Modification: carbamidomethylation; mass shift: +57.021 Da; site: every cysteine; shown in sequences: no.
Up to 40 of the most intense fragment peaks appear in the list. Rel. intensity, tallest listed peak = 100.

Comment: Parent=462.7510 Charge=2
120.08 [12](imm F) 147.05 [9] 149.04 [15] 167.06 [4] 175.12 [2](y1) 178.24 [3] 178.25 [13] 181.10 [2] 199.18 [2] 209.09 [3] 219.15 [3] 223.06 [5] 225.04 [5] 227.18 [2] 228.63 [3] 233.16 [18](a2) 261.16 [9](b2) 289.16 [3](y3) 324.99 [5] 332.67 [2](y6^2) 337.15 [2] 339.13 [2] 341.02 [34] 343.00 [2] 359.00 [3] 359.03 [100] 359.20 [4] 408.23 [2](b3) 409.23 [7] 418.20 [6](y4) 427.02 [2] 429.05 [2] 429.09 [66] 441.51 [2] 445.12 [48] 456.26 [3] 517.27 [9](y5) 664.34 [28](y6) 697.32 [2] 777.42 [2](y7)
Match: FLFVEGGR, very high, 99%
PTMs: none
Formula: C44H65N11O11
Bonds covered: 6 of 7
Observed mass: 923.487 Da
Order taken from the database: none

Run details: In terms of species, the sample is from Homo sapiens. The peptides come from proteins digested with trypsin. MS2 spectra: HCD, acquired on Orbitrap Fusion Lumos.